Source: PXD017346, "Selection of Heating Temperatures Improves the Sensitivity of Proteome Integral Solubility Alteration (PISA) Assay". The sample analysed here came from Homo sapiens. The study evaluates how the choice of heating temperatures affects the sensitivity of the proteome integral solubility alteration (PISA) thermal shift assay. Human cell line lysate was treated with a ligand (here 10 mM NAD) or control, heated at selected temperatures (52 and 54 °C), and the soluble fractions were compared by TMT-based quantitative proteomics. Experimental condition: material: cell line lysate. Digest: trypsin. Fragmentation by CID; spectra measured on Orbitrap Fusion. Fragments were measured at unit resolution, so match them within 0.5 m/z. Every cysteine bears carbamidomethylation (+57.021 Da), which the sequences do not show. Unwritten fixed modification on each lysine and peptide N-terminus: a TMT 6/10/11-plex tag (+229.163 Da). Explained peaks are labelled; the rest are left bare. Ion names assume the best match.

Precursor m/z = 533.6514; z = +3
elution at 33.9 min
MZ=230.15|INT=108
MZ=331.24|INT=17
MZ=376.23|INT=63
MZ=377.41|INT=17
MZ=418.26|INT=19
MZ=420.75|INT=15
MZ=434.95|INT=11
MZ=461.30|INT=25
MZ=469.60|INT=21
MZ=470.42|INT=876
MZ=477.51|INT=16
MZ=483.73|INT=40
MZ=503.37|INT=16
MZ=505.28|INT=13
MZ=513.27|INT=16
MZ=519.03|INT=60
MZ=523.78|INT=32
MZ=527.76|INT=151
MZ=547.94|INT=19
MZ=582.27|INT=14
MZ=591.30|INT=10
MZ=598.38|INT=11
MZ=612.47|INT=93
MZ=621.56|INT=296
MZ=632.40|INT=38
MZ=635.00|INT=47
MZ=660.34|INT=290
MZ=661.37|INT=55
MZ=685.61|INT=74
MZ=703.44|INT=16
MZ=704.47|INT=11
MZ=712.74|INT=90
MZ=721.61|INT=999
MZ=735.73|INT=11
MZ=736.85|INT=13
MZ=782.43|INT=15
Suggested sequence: no confident match